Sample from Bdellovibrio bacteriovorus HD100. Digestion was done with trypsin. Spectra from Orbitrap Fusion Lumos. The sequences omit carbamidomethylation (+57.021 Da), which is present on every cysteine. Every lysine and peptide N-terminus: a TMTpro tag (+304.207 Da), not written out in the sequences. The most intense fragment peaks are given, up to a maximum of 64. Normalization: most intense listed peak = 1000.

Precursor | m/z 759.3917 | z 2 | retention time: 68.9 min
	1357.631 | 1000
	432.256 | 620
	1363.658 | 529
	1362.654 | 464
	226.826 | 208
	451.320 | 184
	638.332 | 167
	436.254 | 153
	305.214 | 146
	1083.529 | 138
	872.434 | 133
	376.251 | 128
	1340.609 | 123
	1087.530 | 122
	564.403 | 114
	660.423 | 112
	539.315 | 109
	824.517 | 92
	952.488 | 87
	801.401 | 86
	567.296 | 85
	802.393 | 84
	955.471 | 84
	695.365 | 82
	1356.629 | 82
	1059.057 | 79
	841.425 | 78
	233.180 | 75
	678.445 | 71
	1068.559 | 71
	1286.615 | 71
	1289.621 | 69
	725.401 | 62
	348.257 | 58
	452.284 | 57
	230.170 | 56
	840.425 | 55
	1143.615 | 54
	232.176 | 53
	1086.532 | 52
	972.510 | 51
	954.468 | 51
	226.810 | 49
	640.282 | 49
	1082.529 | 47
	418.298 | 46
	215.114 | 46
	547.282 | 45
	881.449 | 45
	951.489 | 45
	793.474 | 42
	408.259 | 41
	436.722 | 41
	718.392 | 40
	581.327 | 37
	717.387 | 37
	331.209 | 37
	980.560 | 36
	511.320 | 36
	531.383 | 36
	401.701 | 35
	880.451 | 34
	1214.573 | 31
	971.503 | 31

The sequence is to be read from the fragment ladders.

From precursor m/z 759.3917 and charge 2+, the neutral mass comes to 1516.769 Da.

The y ladder begins at 19.018 (water plus a proton) and is read from the C-terminus:
y? 331.209: +312.191 = perhaps R + R
y? 432.256: +101.047 = T
y? 547.282: +115.026 = D
y? 717.387: +170.105 = a gap that could be A + V, or G + L/I
y? 880.451: +163.064 = Y
y? 951.489: +71.038 = A
y? 1082.529: +131.040 = M
Going from the last y ion to the whole peptide (MH+): 435.25 = M with the terminal +304.21

b series from the N-terminal end, starting value H+ (1.007):
b1 436.254: +435.247 = M with the terminal +304.21
b2 567.296: +131.042 = M
b3 638.332: +71.036 = A
b4 801.401: +163.069 = Y
b5 872.434: +71.033 = A
b6 971.503: +99.069 = V
b7 1086.532: +115.029 = D

Result: MMAYAVDT[312.191 Da], incomplete where a mass is shown.

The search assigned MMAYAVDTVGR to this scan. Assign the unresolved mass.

VGR weighs 312.191, for the gap of 312.191.
The whole peptide comes to 1516.770 Da, against 1516.769 measured.

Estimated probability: 99%
Matched peaks:
y4 432.256
b3 638.332
b1 436.254
whole tag 305.214
b5 872.434
b4 801.401
b2 567.296
b7 1086.532
y10 1082.529
y2-17 215.114
y5 547.282
y9 951.489
a1 408.259
y7 717.387
y3 331.209
y8 880.451
b6 971.503